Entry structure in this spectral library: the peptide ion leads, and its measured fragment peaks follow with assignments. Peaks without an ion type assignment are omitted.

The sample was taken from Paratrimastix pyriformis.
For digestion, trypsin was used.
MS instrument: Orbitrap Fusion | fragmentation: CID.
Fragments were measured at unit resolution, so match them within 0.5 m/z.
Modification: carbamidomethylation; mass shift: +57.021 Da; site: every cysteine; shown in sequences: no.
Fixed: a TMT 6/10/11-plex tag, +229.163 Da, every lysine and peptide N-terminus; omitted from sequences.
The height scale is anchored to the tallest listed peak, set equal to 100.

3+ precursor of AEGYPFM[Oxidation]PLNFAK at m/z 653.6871
376.32: 33 = y1
447.46: 56 = y2
448.41: 17 = y2 isotope
459.96: 83 = y6^2
487.29: 12 = b3
521.17: 44 = b7^2
533.60: 21 = y7^2
594.35: 37 = y3
595.44: 17 = y3 isotope
626.62: 60 = b9^2
708.43: 42 = y4
709.42: 17 = y4 isotope
757.09: 100 = b11^2
792.56: 15 = b12^2
918.68: 29 = y6
919.70: 16 = y6 isotope
1041.51: 42 = b7
Probability: 0.99

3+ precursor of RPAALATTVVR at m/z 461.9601
175.13: 72 = y1
405.20: 29 = b6^2
455.96: 95 = b7^2
474.29: 24 = y4
506.56: 65 = b8^2
546.99: 54 = b9-H2O^2
555.87: 100 = b9^2
575.30: 39 = y5
605.62: 59 = b10^2
608.33: 30 = b4-NH3
Probability: 0.99